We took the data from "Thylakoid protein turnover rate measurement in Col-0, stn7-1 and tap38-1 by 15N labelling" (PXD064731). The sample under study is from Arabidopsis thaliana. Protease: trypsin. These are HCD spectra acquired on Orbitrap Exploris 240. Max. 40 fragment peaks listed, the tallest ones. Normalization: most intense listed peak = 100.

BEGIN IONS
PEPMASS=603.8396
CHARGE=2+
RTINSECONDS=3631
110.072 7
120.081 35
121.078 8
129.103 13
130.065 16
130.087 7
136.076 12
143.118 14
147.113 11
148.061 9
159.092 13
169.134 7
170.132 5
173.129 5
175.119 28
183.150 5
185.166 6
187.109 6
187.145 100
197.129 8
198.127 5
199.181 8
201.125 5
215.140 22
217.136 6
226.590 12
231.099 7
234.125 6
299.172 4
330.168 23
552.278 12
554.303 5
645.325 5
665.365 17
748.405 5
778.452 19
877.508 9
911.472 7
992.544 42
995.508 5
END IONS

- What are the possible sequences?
  TIDVLLYVDR [firm, 99%]

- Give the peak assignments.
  {"y1": 175.12, "y4": 552.28, "y5": 665.37, "y6": 778.45, "y7": 877.51, "y8": 992.54, "b2": 215.14, "b3": 330.17, "b2-H2O": 197.13, "a2": 187.15, "imm(Y)": 136.08}

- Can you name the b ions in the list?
  b2 and b3.